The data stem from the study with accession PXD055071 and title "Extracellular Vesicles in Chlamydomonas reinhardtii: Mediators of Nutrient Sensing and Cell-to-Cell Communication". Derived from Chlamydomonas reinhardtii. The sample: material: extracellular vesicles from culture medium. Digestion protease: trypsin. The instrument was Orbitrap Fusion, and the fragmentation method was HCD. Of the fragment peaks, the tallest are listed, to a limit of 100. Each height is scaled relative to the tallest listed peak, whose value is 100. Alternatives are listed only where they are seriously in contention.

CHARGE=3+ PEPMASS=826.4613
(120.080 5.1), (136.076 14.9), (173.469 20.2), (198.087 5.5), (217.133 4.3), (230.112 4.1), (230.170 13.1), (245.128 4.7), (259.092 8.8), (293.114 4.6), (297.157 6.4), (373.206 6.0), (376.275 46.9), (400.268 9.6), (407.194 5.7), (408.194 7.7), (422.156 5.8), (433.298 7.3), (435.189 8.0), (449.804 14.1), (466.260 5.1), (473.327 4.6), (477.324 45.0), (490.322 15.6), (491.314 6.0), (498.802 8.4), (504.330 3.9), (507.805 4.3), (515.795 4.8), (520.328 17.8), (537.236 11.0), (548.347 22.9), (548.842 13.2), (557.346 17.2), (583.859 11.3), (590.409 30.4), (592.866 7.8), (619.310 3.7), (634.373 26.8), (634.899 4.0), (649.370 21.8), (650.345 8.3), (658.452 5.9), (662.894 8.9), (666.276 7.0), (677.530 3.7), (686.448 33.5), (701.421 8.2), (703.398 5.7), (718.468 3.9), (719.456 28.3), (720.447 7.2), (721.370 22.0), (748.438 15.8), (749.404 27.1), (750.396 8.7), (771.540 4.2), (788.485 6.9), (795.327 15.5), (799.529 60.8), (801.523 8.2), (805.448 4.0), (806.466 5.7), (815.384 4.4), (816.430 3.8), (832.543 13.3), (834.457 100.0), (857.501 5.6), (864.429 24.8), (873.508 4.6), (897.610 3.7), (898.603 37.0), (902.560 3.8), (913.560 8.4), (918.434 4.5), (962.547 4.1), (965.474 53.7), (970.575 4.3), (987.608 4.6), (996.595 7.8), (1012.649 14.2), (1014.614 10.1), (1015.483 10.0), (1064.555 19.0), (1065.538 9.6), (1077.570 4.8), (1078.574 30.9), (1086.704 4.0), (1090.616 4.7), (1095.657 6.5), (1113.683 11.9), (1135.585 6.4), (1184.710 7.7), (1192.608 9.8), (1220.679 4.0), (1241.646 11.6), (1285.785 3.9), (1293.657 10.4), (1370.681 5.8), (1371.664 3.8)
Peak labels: y1 (376.275) | y2 (433.298) | y3 (520.328) | y4 (634.373) | y5 (749.404) | y6 (864.429) | y7 (965.474) | y8 (1064.555) | y9 (1135.585) | y10 (1192.608) | y11 (1293.657) | b2 (490.322) | b4 (686.448) | b5 (799.529) | b6 (898.603) | b7 (1012.649) | b8 (1113.683) | b9 (1184.710) | b10 (1285.785) | a4 (658.452) | a5 (771.540) | int. ATG (230.112) | imm(F) (120.080) | whole tag (230.170)
Match: [TMT6plex]-FLPVIVNTATGAVTDN[Deamidated]NSGK[TMT6plex] (0.95)
Molecular formula: C104[13C]8H183N25[15N]2O35 | Calculated mass: 2476.3579 Da | Mass error: +1.7 ppm | Share of listed intensity explained: 37% | Bond coverage: 17 of 19 | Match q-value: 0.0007 | Protein match: Fibrocystin-L (CHLRE_07g340450v5, A0A2K3DKH4) | Residues: 1976-1995 | Protein's organism: Chlamydomonas reinhardtii